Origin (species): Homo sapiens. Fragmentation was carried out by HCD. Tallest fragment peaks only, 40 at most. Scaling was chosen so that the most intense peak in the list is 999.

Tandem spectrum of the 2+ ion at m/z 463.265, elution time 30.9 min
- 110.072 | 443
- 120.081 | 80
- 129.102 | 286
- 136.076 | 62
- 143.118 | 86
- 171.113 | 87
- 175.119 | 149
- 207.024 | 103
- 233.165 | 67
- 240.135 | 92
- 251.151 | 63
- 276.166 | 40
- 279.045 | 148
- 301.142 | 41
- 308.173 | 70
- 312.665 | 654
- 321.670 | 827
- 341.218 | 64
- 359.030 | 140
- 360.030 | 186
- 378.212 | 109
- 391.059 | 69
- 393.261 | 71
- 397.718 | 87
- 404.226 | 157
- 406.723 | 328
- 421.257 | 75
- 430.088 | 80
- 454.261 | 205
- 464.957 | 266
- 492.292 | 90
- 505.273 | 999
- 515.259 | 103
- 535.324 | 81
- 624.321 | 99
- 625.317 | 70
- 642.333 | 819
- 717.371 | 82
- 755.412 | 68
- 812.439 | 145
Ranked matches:
  LGIHTQTR: 99%
Mods: none; Chemical formula: C39H68N14O12; Calculated mass: 924.5141 Da; Intensity explained: 73%; Backbone bonds with an ion: 7 of 7; Protein: SWI/SNF-related matrix-associated actin-dependent regulator of chromatin subfamily D member 1 (SMARCD1, Q96GM5); Protein positions: 305-312; Organism: Homo sapiens; Precursor neutral mass: 924.515 Da; Residues whose order the peaks leave open: none
Marked peaks:
- 110.072 | 443 H immonium
- 120.081 | 80 unknown
- 129.102 | 286 unknown
- 136.076 | 62 unknown
- 143.118 | 86 a2
- 171.113 | 87 b2
- 175.119 | 149 y1
- 207.024 | 103 unknown
- 233.165 | 67 unknown
- 240.135 | 92 unknown
- 251.151 | 63 int(IH)
- 276.166 | 40 y2
- 279.045 | 148 unknown
- 301.142 | 41 unknown
- 308.173 | 70 int(GIH)
- 312.665 | 654 y5-H2O 2+
- 321.670 | 827 y5 2+
- 341.218 | 64 unknown
- 359.030 | 140 unknown
- 360.030 | 186 unknown
- 378.212 | 109 y6 2+
- 391.059 | 69 unknown
- 393.261 | 71 a4
- 397.718 | 87 y7-H2O 2+
- 404.226 | 157 y3
- 406.723 | 328 y7 2+
- 421.257 | 75 b4
- 430.088 | 80 unknown
- 454.261 | 205 parent-H2O 2+
- 464.957 | 266 unknown
- 492.292 | 90 unknown
- 505.273 | 999 y4
- 515.259 | 103 unknown
- 535.324 | 81 unknown
- 624.321 | 99 y5-H2O
- 625.317 | 70 unknown
- 642.333 | 819 y5
- 717.371 | 82 unknown
- 755.412 | 68 y6
- 812.439 | 145 y7